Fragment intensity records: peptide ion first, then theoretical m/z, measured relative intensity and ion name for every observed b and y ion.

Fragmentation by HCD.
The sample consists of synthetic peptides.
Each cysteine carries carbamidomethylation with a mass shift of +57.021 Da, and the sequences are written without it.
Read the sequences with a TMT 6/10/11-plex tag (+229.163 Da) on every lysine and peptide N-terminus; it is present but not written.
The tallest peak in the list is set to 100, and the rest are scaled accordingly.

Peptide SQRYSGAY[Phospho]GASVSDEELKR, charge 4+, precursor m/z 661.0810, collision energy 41
175.119 : 63% <y1>
301.185 : 37% <b3^2+>
317.202 : 11% <b1>
323.234 : 20% <y3^2+>
382.716 : 8% <b4^2+>
387.755 : 22% <y4^2+>
426.232 : 11% <b5^2+>
445.261 : 12% <b2>
452.277 : 100% <y5^2+>
454.743 : 10% <b6^2+>
490.262 : 16% <b7^2+>
553.306 : 13% <y7^2+>
602.840 : 10% <y8^2+>
611.776 : 7% <b8^2+>
640.287 : 21% <b9^2+>
646.356 : 27% <y9^2+>
675.806 : 21% <b10^2+>
681.875 : 13% <y10^2+>
710.386 : 27% <y11^2+>
719.322 : 17% <b11^2+>
823.068 : 14% <b18^3+>
831.901 : 13% <y12^2+>
867.419 : 9% <y13^2+>
869.885 : 16% <b14^2+>
895.930 : 13% <y14^2+>
939.446 : 6% <y15^2+>
1105.605 : 10% <y7>

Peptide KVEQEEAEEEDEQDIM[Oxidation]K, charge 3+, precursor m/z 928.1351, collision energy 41
294.218 : 12% <b1^2+>
343.752 : 9% <b2^2+>
376.276 : 49% <y1>
408.273 : 41% <b3^2+>
472.302 : 34% <b4^2+>
523.311 : 22% <y2>
536.824 : 67% <b5^2+>
587.428 : 25% <b1>
601.345 : 100% <b6^2+>
636.395 : 8% <y3>
636.864 : 46% <b7^2+>
686.497 : 8% <b2>
701.385 : 36% <b8^2+>
751.422 : 4% <y4>
765.906 : 14% <b9^2+>
815.539 : 17% <b3>
830.428 : 5% <b10^2+>
887.941 : 11% <b11^2+>
943.598 : 9% <b4>
952.462 : 2% <b12^2+>
1072.640 : 10% <b5>
1074.005 : 1% <b14^2+>
1201.683 : 9% <b6>
1272.720 : 4% <b7>
1401.763 : 4% <b8>
1530.805 : 2% <b9>

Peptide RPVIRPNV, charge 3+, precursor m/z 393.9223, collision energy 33
118.086 : 26% <y1>
193.639 : 100% <b1^2+>
232.129 : 6% <y2>
291.700 : 26% <b3^2+>
329.182 : 29% <y3>
348.242 : 49% <b4^2+>
386.271 : 14% <b1>
397.748 : 14% <y7^2+>
426.292 : 17% <b5^2+>
474.819 : 31% <b6^2+>
485.283 : 20% <y4>
598.367 : 71% <y5>
697.436 : 17% <y6>
794.488 : 54% <y7>

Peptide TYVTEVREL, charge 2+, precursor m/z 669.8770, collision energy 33
132.102 : 3% <y1>
261.145 : 3% <y2>
331.218 : 33% <b1>
417.246 : 6% <y3>
494.281 : 19% <b2>
516.314 : 100% <y4>
539.808 : 50% <b7^2+>
593.350 : 25% <b3>
604.330 : 26% <b8^2+>
645.357 : 4% <y5>
694.397 : 18% <b4>
746.404 : 11% <y6>
823.440 : 61% <b5>
845.473 : 8% <y7>
922.508 : 10% <b6>
1008.536 : 14% <y8>

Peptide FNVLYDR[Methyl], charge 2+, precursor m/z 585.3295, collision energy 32
189.135 : 100% <y1>
304.162 : 5% <y2>
377.239 : 12% <b1>
467.225 : 3% <y3>
491.282 : 13% <b2>
580.309 : 7% <y4>
590.350 : 24% <b3>
679.377 : 7% <y5>
703.434 : 20% <b4>
793.420 : 11% <y6>
866.497 : 8% <b5>
981.524 : 39% <b6>